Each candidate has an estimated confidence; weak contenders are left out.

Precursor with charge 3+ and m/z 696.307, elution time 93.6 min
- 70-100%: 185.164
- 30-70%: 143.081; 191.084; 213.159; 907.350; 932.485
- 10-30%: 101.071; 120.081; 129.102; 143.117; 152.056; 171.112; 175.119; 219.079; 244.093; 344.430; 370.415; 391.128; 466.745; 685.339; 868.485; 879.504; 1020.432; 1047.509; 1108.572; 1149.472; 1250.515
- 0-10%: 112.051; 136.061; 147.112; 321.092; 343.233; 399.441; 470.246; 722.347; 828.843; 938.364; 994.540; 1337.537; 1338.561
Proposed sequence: VLSMGDFSTELC[Cysteinyl]GGTHASR
Confidence: 90%
Alternative assignments: none in contention
Formula: C84H135N25O31S3
Matched intensity: 39%
Bonds covered: 10 of 18
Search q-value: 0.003
Measured neutral mass: 2085.899 Da
Residues whose order the peaks leave open: V1-L2, S3-M4, G5-F7, G13-T15, H16-S18
Explained peaks: {"immonium F": 120.081, "y1": 175.119, "a2": 185.164, "b2": 213.159, "SMGD internal": 391.128, "y4": 470.246, "y7": 685.339, "y15++": 828.843, "y8": 907.350, "y9": 1020.432, "y10": 1149.472, "y11": 1250.515, "y12": 1337.537}

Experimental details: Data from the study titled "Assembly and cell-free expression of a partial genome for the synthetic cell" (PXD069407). Sample conditions: material: cell-free expression reaction (PURE system); time: 16 h at 37 °C; extract: tryptic digest. Enzymatic digestion was performed using trypsin. Instrument used: Q Exactive.